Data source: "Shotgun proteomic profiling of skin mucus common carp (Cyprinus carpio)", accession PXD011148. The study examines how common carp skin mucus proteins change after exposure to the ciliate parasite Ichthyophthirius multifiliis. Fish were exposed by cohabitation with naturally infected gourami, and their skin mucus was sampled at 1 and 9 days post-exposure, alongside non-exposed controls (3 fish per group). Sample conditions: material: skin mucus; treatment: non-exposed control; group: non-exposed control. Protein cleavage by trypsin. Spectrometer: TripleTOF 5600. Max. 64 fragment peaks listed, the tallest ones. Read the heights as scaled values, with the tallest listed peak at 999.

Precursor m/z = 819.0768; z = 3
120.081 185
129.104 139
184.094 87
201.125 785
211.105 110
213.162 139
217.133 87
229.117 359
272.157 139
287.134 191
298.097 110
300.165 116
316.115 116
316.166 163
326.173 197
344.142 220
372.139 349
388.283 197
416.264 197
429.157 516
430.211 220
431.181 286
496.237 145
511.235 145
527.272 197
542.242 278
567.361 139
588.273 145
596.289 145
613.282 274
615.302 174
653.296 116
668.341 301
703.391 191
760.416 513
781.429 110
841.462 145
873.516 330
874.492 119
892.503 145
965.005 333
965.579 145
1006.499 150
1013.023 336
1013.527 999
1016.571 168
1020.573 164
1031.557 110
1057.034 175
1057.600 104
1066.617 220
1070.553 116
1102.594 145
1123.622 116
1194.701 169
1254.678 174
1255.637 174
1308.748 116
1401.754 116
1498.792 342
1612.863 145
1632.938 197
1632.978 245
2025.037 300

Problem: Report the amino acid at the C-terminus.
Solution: K (lysine).

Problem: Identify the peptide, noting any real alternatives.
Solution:
#1 DLDSPPFANPFSFFLGGEEKLK: 99%

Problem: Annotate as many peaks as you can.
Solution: 120.08 is immonium F, 201.13 is a2, 211.11 is b2-H2O, 229.12 is b2, 316.12 is int(GEE), 316.17 is int(PFA), 344.14 is b3, 431.18 is b4, 703.39 is y6, 760.42 is y7, 873.52 is y8, 1013.02 is y18^2, 1020.57 is y9, 1254.68 is y11, 1401.75 is y12, 1498.79 is y13, 1612.86 is y14, 2025.04 is y18

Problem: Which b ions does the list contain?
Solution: b2, b3 and b4.

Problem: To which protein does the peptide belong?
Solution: Cadherin-like protein 26 (LOC109057977, A0A9Q9VP05), residues 509 to 530; the same sequence is also encoded elsewhere (other genes: 4).

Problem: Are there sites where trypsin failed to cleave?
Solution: missed=1; after K20.